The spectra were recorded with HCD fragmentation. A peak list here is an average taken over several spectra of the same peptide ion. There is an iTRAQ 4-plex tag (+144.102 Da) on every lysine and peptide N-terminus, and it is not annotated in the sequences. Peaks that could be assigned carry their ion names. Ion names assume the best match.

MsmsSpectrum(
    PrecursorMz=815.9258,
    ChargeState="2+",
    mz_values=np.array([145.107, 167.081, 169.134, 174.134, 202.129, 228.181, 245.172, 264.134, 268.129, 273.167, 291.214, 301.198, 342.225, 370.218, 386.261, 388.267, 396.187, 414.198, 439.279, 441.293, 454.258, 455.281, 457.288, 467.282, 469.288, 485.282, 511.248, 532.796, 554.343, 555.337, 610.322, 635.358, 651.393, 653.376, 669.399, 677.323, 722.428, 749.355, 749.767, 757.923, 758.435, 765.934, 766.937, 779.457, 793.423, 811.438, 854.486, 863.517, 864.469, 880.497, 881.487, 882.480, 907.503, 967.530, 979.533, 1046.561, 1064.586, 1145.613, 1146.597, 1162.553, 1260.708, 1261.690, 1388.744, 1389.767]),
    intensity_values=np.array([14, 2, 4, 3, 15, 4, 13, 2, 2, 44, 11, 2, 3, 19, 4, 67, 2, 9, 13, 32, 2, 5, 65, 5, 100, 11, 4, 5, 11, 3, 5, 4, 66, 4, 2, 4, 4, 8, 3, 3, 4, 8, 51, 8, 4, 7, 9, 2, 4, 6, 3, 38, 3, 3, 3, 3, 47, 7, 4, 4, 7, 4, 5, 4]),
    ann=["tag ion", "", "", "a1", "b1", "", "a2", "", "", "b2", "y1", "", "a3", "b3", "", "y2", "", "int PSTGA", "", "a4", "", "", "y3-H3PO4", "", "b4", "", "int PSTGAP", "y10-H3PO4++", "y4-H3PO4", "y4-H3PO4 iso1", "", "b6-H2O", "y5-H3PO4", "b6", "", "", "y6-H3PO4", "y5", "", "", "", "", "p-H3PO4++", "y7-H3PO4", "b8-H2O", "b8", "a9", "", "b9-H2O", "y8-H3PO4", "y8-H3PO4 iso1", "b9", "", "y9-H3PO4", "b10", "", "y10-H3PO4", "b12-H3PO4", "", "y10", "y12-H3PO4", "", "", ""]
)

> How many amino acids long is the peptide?
14 residues.

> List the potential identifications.
1. GAPVPSTGAPPS[Phospho]PK [99%]

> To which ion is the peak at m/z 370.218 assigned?
The ion at m/z 370.218 is b3, corresponding to the first 3 residues (GAP), charge 1+.

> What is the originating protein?
Nascent polypeptide-associated complex subunit alpha, muscle-specific form (Naca, P70670), residues 754 to 767.